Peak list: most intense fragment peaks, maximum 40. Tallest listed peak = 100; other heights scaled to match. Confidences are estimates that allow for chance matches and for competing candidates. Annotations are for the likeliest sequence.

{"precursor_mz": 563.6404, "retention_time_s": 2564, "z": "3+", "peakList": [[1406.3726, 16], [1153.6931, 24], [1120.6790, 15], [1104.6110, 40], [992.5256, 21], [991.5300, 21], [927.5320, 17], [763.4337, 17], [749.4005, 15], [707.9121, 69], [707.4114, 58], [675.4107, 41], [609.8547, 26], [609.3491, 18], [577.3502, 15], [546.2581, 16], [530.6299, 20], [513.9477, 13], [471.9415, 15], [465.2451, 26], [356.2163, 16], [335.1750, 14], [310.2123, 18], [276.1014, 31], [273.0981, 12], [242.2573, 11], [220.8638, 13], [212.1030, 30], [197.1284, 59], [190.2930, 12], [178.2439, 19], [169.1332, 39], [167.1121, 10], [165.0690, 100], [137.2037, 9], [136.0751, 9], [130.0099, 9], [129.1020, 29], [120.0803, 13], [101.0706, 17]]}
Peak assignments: 101.0706 = imm(Q) | 129.1020 = y1-H2O | 212.1030 = y3++ | 276.1014 = b2 | 310.2123 = internal PVL | 356.2163 = internal LLE | 471.9415 = y12+++ | 577.3502 = y10-CH4SO++ | 609.3491 = y10++ | 609.8547 = y10++ isotope | 675.4107 = y12-CH4SO++ | 707.4114 = y12++ | 707.9121 = y12++ isotope | 749.4005 = y6 | 763.4337 = b7-CH4SO | 927.5320 = y8-CH4SO | 991.5300 = y8 | 992.5256 = y8 isotope | 1104.6110 = y9 | 1153.6931 = y10-CH4SO
Candidate peptides:
1. M[Oxidation]QPVLLEIIRGEM[Oxidation]K (prob. 90%)
Modifications: oxidation on M1 and oxidation on M13; Calculated mass: 1687.9001 Da; Precursor error: -0.4 ppm; Intensity explained: 55%

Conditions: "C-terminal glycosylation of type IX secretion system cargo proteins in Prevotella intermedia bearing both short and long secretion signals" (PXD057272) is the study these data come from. Sample from Prevotella intermedia ATCC 25611 = DSM 20706. The sample: strain: ATCC 25611; medium: brain-heart infusion and tryptic soy broth with hemin, vitamin K and cysteine; time: 24 h growth. Digestion of the proteins employed trypsin. Instrument for these spectra: Orbitrap Fusion Lumos.